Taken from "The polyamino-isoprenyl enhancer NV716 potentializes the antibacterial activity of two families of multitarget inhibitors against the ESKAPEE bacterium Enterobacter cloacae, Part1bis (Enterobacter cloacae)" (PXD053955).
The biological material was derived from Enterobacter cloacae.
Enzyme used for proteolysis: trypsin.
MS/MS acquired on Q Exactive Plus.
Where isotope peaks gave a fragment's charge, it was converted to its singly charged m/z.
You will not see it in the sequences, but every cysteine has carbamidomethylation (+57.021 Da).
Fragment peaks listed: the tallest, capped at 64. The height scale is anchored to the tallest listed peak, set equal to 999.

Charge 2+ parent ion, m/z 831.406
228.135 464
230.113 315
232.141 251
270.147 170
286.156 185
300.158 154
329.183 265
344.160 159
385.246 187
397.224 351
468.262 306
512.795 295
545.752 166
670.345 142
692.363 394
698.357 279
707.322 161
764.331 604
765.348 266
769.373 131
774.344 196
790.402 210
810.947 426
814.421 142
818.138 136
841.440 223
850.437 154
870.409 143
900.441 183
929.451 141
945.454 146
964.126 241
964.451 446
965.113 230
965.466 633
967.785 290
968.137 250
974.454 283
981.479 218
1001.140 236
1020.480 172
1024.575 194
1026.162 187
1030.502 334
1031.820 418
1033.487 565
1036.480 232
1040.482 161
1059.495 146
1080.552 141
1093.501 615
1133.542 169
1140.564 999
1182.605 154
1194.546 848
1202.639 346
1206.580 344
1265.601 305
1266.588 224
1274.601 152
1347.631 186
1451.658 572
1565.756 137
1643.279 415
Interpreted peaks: y12 = 1194.546, y11 = 1093.501, y8 = 764.331, y14 = 1451.658, int IGG = 228.135, y10 = 964.451, b3 = 397.224, b4 = 468.262, y13 = 1265.601, b6 = 698.357, y2 = 232.141, y7 = 707.322
Top candidate: PIWATESIGGM(+15.99)GVDGR [90%]
Chemical formula: C71H112N20O24S | Intensity explained: 29% | Backbone bonds with an ion: 8 of 15 | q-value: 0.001 | Measured neutral mass: 1660.797 Da | Stretches of unproven order: P1-I2, S7-I8, G10-D14, G15-R16